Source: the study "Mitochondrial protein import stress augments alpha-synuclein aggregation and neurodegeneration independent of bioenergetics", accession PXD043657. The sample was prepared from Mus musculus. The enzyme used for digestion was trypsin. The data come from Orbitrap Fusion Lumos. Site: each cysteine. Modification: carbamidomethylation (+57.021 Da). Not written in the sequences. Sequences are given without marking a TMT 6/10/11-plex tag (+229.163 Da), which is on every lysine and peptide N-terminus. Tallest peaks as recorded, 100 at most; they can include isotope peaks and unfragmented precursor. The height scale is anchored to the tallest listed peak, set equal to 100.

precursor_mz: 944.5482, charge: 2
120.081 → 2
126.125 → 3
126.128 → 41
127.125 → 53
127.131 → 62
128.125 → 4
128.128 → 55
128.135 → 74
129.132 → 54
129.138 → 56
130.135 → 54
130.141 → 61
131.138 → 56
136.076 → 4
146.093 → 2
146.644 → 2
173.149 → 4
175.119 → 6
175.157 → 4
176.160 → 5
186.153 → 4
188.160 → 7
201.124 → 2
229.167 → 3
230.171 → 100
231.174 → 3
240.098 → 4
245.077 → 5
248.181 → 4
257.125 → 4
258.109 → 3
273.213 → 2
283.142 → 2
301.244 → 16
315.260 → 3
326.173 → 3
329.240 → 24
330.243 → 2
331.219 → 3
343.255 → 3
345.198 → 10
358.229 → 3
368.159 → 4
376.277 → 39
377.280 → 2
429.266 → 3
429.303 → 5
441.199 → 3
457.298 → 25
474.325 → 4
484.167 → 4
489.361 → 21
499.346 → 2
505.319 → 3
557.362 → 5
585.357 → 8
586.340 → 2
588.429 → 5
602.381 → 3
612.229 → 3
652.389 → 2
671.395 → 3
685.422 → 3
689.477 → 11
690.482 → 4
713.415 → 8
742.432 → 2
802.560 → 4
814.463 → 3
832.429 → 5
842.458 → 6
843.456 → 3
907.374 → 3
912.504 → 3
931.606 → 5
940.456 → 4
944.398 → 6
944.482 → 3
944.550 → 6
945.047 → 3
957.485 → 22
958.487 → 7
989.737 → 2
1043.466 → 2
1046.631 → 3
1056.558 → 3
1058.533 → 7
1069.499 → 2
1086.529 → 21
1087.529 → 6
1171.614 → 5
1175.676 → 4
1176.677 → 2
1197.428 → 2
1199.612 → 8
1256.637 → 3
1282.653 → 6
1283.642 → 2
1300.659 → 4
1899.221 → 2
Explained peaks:
  126.125 reporter ion
  126.128 reporter ion
  127.125 reporter ion
  127.131 reporter ion
  128.125 reporter ion
  128.128 reporter ion
  128.135 reporter ion
  129.132 reporter ion
  129.138 reporter ion
  130.135 reporter ion
  130.141 reporter ion
  131.138 reporter ion
  201.124 TV internal
  230.171 whole tag
  231.174 whole tag isotope
  240.098 QE-H2O internal
  245.077 ED internal
  257.125 QQ internal
  258.109 QE internal
  301.244 a1
  329.240 b1
  330.243 b1 isotope
  376.277 y1
  377.280 y1 isotope
  429.303 a2
  457.298 b2
  489.361 y2
  557.362 a3
  585.357 b3
  588.429 y3
  685.422 a4
  689.477 y4
  690.482 y4 isotope
  713.415 b4
  802.560 y5
  814.463 a5
  842.458 b5
  843.456 b5 isotope
  931.606 y6
  940.456 b6-NH3
  944.550 p++
  945.047 p++ isotope
  957.485 b6
  958.487 b6 isotope
  1046.631 y7
  1058.533 a7
  1069.499 b7-NH3
  1086.529 b7
  1087.529 b7 isotope
  1171.614 a8
  1175.676 y8
  1176.677 y8 isotope
  1199.612 b8
  1282.653 b9-H2O
  1300.659 b9
Suggested sequence: VQQQEDEITVLK [99%]
Chemical formula: C77[13C]8H144N18[15N]2O27
Calculated mass: 1887.0719 Da
Species: Mus musculus
Measured neutral mass: 1887.082 Da